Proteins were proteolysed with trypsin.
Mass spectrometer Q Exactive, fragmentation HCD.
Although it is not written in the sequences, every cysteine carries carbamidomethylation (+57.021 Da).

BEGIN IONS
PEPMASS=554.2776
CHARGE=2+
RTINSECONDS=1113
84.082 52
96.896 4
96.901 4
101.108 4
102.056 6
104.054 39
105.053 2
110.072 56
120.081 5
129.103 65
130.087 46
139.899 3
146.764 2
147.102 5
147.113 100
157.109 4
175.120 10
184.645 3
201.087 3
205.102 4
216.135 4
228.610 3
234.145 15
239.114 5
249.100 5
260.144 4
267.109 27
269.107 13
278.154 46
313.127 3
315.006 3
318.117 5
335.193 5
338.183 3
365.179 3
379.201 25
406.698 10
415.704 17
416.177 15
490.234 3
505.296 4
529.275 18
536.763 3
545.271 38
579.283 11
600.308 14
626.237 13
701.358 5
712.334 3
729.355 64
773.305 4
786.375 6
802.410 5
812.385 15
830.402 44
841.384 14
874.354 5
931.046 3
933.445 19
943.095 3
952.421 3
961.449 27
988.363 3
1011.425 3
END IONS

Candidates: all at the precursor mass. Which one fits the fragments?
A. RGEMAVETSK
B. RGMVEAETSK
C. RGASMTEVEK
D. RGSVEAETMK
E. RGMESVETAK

D, i.e. RGSVEAETMK. Per candidate, the matched b and y ions number 4 for A, 4 for B, 2 for C, 11 for D and 2 for E.

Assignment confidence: 99%
Ions assigned: immonium K-NH3 84.082; immonium K 101.108; immonium E 102.056; immonium M 104.054; y1-H2O 129.103; y1-NH3 130.087; y1 147.113; EA internal 201.087; y2-H2O 260.144; y2 278.154; b7++ 365.179; y3 379.201; b8-H2O++ 406.698; b8++ 415.704; y4-H2O 490.234; b5 529.275; parent-H2O++ 545.271; y5 579.283; b6 600.308; a7 701.358; b7-NH3 712.334; b7 729.355; a8 802.410; b8-H2O 812.385; b8 830.402; y9-H2O 933.445; b9 961.449